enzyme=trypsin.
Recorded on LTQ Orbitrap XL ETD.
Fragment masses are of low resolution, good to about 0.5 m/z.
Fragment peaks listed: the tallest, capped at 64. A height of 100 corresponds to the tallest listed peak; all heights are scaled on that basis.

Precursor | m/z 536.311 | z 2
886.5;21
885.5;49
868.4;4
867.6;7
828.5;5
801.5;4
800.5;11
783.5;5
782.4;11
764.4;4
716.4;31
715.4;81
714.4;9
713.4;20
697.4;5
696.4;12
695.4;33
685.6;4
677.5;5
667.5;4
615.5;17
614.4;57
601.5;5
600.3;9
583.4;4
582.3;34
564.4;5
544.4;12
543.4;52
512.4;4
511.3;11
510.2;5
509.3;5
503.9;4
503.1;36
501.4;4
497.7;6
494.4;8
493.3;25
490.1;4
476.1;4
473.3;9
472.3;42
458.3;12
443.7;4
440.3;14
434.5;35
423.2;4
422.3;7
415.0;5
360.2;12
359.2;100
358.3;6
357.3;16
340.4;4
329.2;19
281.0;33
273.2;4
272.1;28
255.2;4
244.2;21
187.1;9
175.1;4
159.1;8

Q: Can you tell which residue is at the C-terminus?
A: Arginine (R).

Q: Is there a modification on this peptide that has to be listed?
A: Modifications to report: none.

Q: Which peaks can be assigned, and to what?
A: 159.1 is a(2), 175.1 is y(1), 187.1 is b(2), 244.2 is b(3), 255.2 is y(2)-NH3, 272.1 is y(2) or y(5)++, 329.2 is a(4), 357.3 is b(4), 359.2 is y(3), 360.2 is y(3) isotope, 440.3 is b(5)-H2O, 458.3 is b(5), 472.3 is y(4), 473.3 is y(4) isotope, 501.4 is a(6), 511.3 is b(6)-H2O, 512.4 is b(6)-H2O isotope, 543.4 is y(5), 544.4 is y(5) isotope, 582.3 is b(7)-H2O, 583.4 is b(7)-H2O isotope, 600.3 is b(7), 614.4 is y(6), 615.5 is y(6) isotope, 695.4 is b(8)-H2O, 696.4 is b(8)-H2O isotope, 713.4 is b(8), 714.4 is b(8) isotope, 715.4 is y(7), 716.4 is y(7) isotope, 782.4 is b(9)-H2O, 783.5 is b(9)-H2O isotope, 800.5 is b(9), 801.5 is b(9) isotope, 828.5 is y(8), 867.6 is y(9)-H2O, 885.5 is y(9), 886.5 is y(9) isotope

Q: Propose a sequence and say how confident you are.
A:
  SVGLTAALSPR - 99%

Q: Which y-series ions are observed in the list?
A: y1, y3, y4, y5, y6, y7, y8 and y9.

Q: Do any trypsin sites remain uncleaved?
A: The peptide contains none.

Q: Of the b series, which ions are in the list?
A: b2, b3, b4, b5, b7, b8 and b9.

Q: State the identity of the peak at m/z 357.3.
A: The peak at m/z 357.3 belongs to b(4), i.e. the first 4 residues (SVGL), charge 1+.